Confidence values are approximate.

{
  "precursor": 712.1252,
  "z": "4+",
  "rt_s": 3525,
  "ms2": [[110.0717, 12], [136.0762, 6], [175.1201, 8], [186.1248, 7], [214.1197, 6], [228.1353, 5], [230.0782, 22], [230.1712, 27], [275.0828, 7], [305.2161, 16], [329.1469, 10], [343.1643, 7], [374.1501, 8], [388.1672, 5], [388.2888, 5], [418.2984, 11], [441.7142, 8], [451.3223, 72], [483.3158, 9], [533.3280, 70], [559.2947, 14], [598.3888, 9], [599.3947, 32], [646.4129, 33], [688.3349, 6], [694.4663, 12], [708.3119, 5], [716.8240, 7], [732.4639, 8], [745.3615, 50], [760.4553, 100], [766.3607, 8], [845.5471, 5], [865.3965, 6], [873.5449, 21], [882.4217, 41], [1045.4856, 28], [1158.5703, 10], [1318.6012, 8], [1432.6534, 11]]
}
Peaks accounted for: imm(H) (110.0717), imm(Y) (136.0762), y1 (175.1201), internal-NV-CO (186.1248), internal-NV (214.1197), internal-IN (228.1353), internal-DN (230.0782), internal-NC(cam) (275.0828), cleaved tag (305.2161), internal-DNV (329.1469), internal-DIN (343.1643), internal-VNC(cam) (374.1501), internal-NC(cam)L (388.1672), b1 (418.2984), y8 2+ (441.7142), b2 (533.3280), y5 (559.2947), b3 (646.4129), y6 (688.3349), y12-NH3 2+ (708.3119), y12 2+ (716.8240), a4 (732.4639), y7 (745.3615), b4 (760.4553), y13 2+ (766.3607), a5 (845.5471), y8-NH3 (865.3965), b5 (873.5449), y8 (882.4217), y9 (1045.4856), y10 (1158.5703), y11 (1318.6012), y12 (1432.6534)
Interpretation: (tmtpro)-LDINLLDNVVNC(cam)LYHGEGAQQR (confidence 0.99)
Chemical formula: C116[13C]7H198N34[15N]2O39S; Precursor mass error: +7.2 ppm; Protein: Exportin-1 (Xpo1, Q6P5F9); Organism: Mus musculus; Observed mass: 2844.472 Da; Stretches of unproven order: L6-V9, G18-Q21

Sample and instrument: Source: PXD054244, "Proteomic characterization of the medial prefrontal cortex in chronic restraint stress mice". The biological material was derived from Mus musculus. The sample: material: medial prefrontal cortex. Digestion of the proteins employed trypsin. Which instrument? Orbitrap Fusion Lumos.